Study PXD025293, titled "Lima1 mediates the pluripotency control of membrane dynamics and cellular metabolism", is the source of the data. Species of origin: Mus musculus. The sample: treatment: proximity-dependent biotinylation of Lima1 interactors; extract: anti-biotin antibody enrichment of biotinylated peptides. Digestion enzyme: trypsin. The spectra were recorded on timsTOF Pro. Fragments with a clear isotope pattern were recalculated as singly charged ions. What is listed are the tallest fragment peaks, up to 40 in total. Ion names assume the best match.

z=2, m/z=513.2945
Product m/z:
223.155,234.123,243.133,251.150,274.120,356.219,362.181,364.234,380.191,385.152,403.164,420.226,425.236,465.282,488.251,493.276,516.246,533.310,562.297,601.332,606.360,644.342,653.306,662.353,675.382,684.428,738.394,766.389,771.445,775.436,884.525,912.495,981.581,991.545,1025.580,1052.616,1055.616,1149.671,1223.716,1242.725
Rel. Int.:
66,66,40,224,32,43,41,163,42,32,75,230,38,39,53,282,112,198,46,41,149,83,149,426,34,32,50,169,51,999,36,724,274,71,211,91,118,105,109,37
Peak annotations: [(420.226, "y3 +C(+57.02)LK"), (533.310, "y4 +I"), (662.353, "y5 +E"), (775.436, "y6 +L"), (912.495, "y7 +H"), (251.150, "b2 +LH"), (364.234, "b3 +L"), (493.276, "b4 +E"), (606.360, "b5 +I"), (766.389, "b6 +C(+57.02)"), (644.342, "y5-H2O"), (223.155, "a2"), (465.282, "a4"), (738.394, "a6"), (1025.580, "precursor"), (243.133, "int. LE"), (274.120, "int. IC(+57.02)"), (356.219, "int. LEI"), (362.181, "int. HLE-H2O"), (380.191, "int. HLE"), (385.152, "int. EIC(+57.02)-H2O"), (403.164, "int. EIC(+57.02)"), (516.246, "int. LEIC(+57.02)")]
ID: LHLEIC(+57.02)LK
Confidence: 0.99
Also possible: none
PTMs: carbamidomethylation on C6
Theoretical neutral mass: 1024.5739 Da
Error: +0.5 ppm
Bond coverage: 6 of 7
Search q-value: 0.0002
Source protein: Elongation factor 2 (Eef2, P58252)
Location: 552-559
Taxon: Mus musculus
Precursor neutral mass: 1024.574 Da
Cleavage: one end was not made by the enzyme